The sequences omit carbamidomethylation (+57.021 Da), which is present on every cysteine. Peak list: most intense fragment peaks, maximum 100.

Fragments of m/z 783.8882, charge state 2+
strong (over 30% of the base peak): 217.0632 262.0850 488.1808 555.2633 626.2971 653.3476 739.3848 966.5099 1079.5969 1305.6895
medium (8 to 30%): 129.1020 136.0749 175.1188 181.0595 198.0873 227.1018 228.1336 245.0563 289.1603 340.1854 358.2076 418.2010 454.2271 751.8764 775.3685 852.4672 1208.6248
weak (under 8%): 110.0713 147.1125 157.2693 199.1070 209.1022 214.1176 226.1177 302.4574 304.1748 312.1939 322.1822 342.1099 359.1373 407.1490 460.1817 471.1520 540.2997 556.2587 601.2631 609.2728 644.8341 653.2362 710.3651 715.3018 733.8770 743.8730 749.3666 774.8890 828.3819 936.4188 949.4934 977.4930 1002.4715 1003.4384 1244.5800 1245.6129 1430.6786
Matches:
  M[Oxidation]NPEINIIAHENR | firm
Mods: oxidation on M1; Share of listed intensity explained: 80%; Backbone bonds with an ion: 12 of 12; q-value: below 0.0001; Protein match: E1 ubiquitin-activating enzyme (A0A7M7T829); Species: Nasonia vitripennis; Precursor neutral mass: 1565.762 Da; Residues whose order the peaks leave open: none
Marked peaks: y1 at 175.1188 | y2 at 289.1603 | y3 at 418.2010 | y4 at 555.2633 | y5 at 626.2971 | y6 at 739.3848 | y7 at 852.4672 | y8 at 966.5099 | y9 at 1079.5969 | y9++ at 540.2997 | y10 at 1208.6248 | y11 at 1305.6895 | y11++ at 653.3476 | y12++ at 710.3651 | b2 at 262.0850 | b3 at 359.1373 | b4 at 488.1808 | b5 at 601.2631 | b6 at 715.3018 | b7 at 828.3819 | y5-NH3 at 609.2728 | y8-NH3 at 949.4934 | y11-NH3++ at 644.8341 | b2-CH4SO at 198.0873 | b2-NH3 at 245.0563 | b3-NH3 at 342.1099 | b4-NH3 at 471.1520 | a4 at 460.1817 | precursor-H2O++ at 774.8890 | precursor-NH3++ at 775.3685 | int PE-CO at 199.1070 | int AH at 209.1022 | int PE at 227.1018 | int IN at 228.1336 | int PEI at 340.1854 | int NPEI at 454.2271 | imm. H at 110.0713

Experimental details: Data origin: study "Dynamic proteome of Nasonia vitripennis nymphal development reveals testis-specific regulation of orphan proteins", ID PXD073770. This one is from Nasonia vitripennis. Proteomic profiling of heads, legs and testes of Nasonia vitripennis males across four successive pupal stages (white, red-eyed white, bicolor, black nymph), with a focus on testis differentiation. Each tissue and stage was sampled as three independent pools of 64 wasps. The digesting enzyme was trypsin. The instrument in this experiment was Q Exactive HF.